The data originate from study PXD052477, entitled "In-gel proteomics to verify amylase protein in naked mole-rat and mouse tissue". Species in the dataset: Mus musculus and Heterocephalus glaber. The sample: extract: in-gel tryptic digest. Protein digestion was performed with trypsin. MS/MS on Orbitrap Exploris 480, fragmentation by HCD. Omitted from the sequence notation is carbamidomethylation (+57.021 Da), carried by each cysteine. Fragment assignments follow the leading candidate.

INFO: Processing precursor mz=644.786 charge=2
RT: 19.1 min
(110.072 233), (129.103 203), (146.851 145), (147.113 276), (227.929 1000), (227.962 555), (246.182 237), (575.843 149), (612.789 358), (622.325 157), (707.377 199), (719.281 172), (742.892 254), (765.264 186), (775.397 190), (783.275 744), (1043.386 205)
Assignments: 147.11 y1, 246.18 y2, 707.38 y6, 783.28 b7, 1043.39 b9, 129.10 y1-H2O, 765.26 b7-H2O, 612.79 parent-CH4SO^2, 110.07 imm(H)
Peptide: [Gln->pyro-Glu]-QDM[Oxidation]AHSNPYVK, fairly confident
Calculated mass: 1287.5554 Da; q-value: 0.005; Observed mass: 1287.557 Da; Residues the ladder does not order: Q1-H5, S6-N7, P8-Y9